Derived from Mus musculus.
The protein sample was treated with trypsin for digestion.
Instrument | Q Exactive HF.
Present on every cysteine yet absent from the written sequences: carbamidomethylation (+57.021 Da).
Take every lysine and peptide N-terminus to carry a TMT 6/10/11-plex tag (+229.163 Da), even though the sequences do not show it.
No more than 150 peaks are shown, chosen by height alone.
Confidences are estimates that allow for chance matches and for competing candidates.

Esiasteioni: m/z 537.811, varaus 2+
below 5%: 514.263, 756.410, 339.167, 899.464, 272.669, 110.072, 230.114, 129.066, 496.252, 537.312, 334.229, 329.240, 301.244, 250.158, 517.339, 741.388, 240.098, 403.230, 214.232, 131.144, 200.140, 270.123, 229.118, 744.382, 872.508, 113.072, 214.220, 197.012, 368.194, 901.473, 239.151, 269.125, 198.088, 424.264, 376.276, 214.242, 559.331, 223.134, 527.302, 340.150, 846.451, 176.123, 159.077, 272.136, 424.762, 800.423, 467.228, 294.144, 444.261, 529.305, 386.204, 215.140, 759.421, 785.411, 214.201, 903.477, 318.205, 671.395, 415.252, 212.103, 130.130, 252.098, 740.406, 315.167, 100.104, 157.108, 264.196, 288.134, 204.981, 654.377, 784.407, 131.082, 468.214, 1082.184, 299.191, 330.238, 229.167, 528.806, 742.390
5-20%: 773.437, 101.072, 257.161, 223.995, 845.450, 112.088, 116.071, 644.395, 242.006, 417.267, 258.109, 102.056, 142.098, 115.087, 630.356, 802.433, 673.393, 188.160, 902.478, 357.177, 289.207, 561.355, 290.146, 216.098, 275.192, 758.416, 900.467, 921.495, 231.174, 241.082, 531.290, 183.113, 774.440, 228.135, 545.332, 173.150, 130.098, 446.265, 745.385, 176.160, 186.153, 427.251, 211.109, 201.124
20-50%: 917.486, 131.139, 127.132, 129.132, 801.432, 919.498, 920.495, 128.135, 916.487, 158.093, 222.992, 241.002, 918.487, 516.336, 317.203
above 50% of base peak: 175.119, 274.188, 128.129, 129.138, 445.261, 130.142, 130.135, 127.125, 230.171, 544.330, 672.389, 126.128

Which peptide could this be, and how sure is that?
1) SQVQEVR - 99%

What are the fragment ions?
ion	m/z
Q immonium	101.072
E immonium	102.056
R-NH3 immonium	112.088
reporter ion	126.128
reporter ion	127.125
reporter ion	127.132
reporter ion	128.129
reporter ion	128.135
reporter ion	129.132
reporter ion	129.138
reporter ion	130.130
reporter ion	130.135
reporter ion	130.142
reporter ion	131.139
reporter ion	131.144
y1-H2O	157.108
y1-NH3	158.093
y1	175.119
y1 isotope	176.123
int. QV-CO	200.140
int. EV-CO	201.124
int. EV-H2O	211.109
int. QV	228.135
int. EV	229.118
int. QE-CO	230.114
tag ion	230.171
tag ion isotope	231.174
int. QE-H2O	240.098
y2-NH3	257.161
int. QE	258.109
y2	274.188
y2 isotope	275.192
a1	289.207
b1	317.203
b1 isotope	318.205
int. VQE-H2O	339.167
int. VQE	357.177
y3-NH3	386.204
y3	403.230
a2	417.267
b2-H2O	427.251
b2	445.261
b2 isotope	446.265
y4-NH3	514.263
a3	516.336
a3 isotope	517.339
b3-NH3	527.302
precursor-H2O++	528.806
y4	531.290
b3	544.330
b3 isotope	545.332
y5	630.356
a4	644.395
b4-H2O	654.377
b4	672.389
b4 isotope	673.393
y6-H2O	740.406
y6-NH3	741.388
y6-NH3 isotope	742.390
y6	758.416
y6 isotope	759.421
a5	773.437
a5 isotope	774.440
b5-NH3	784.407
b5	801.432
b5 isotope	802.433